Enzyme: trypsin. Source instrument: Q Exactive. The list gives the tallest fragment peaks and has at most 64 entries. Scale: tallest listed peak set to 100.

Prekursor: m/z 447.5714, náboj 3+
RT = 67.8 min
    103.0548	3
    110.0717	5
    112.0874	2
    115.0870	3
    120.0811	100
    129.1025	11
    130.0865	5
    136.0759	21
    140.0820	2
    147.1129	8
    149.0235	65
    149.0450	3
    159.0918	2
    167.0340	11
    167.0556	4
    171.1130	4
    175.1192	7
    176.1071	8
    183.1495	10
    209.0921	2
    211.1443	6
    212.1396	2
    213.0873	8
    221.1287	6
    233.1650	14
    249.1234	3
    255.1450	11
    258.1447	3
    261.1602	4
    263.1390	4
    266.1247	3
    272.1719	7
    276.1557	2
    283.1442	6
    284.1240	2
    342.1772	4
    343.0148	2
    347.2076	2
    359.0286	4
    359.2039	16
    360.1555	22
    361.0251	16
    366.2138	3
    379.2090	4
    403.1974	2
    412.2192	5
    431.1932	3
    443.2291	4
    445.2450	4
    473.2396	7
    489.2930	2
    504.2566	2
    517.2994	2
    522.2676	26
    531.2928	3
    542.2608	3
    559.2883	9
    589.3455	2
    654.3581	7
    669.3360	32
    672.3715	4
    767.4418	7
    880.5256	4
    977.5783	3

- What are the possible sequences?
  KAPDFIFYSPR (near certain)

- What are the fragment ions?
  175.12: y_1
272.17: y_2
359.20: y_3
522.27: y_4
669.34: y_5
412.22: b_4
559.29: b_5
672.37: b_6
255.15: y_2-NH3
342.18: y_3-NH3
504.26: y_4-H2O
542.26: b_5-NH3
654.36: b_6-H2O
531.29: a_5
213.09: internal PD
284.12: internal APD
360.16: internal PDF
431.19: internal APDF
473.24: internal PDFI
112.09: immonium R-NH3
120.08: immonium F
136.08: immonium Y
Probable second peptide in the scan: IFTPLLHQIEK [z=3] - y_1 147.11, b_2 261.16, y_2 276.16, y_4 517.30, y_6 767.44, y_7 880.53, y_8 977.58